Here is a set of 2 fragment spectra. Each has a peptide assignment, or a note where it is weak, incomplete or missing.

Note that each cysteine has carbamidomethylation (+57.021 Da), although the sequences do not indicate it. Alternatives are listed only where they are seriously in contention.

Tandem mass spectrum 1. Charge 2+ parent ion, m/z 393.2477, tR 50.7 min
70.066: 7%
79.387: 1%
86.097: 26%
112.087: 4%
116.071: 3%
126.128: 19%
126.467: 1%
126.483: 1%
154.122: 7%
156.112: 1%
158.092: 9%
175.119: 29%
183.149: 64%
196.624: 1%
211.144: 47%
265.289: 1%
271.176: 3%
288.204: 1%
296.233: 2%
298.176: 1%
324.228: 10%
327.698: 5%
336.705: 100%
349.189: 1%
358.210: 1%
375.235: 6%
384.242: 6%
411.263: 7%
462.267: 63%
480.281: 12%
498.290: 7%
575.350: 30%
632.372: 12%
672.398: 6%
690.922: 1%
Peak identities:
175.12	y1 +R
375.24	y3 +IS
462.27	y4 +S
575.35	y5 +L
672.40	y6 +P
336.71	y6(2+)
211.14	b2 +LP
324.23	b3 +L
411.26	b4 +S
158.09	y1-NH3
358.21	y3-NH3
327.70	y6-H2O(2+)
183.15	a2
296.23	a3
384.24	p-H2O(2+)
298.18	int PLS
498.29	int PLSIS
70.07	imm. P
86.10	imm. L/I
112.09	imm. R-NH3
Rank 1: LPLSISR
Confidence in the match: 80%
Lower-ranked matches: LPLSSIR, 15%
Two adjacent residues could be the other way round.

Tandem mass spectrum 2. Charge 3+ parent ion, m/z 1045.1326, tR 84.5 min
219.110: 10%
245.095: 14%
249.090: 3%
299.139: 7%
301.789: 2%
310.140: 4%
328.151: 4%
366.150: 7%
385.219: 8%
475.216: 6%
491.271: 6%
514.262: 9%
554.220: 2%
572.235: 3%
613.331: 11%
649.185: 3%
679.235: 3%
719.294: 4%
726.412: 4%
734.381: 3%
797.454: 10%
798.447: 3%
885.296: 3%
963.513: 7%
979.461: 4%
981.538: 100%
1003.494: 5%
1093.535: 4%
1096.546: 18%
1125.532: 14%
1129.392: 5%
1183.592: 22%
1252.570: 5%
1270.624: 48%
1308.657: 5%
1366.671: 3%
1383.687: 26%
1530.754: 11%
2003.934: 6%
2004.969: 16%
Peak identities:
385.22	y3 +HTK
514.26	y4 +E
613.33	y5 +V
726.41	y6 +I
797.45	y7 +A
981.54	y9 +PS
491.27	y9(2+)
1096.55	y10 +D
1183.59	y11 +S
1270.62	y12 +S
1383.69	y13 +L
1530.75	y14 +F
2004.97	y18
219.11	b2 +AF
366.15	b3 +M[Oxidation]
885.30	b8
1129.39	b10 +PM[Oxidation]
963.51	y9-H2O
1366.67	y13-NH3
679.24	b6-H2O
245.10	int PM[Oxidation]
249.09	int M[Oxidation]T
310.14	int PTE-H2O
328.15	int PTE
475.22	int PTEF
572.24	int PM[Oxidation]PTE
Rank 1: AFM[Oxidation]TDDGMPM[Oxidation]PTEFFLSSDPSAIVEHTK
Confidence in the match: 65%
Lower-ranked matches: AFM[Oxidation]TDDGM[Oxidation]PMPTEFFLSSDPSAIVEHTK, 30%
These differ only in where the modification sits.

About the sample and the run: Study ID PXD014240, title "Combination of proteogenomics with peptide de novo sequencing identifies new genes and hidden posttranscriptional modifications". This one is from Sordaria macrospora. The sample: strain: R19027 (wild type); genotype: wild type; genome: PRJNA391581; material: mycelium; time: 7 days; medium: BMM liquid medium; method: trypsin digestion, pH 8. Peptides were produced with trypsin as the protease.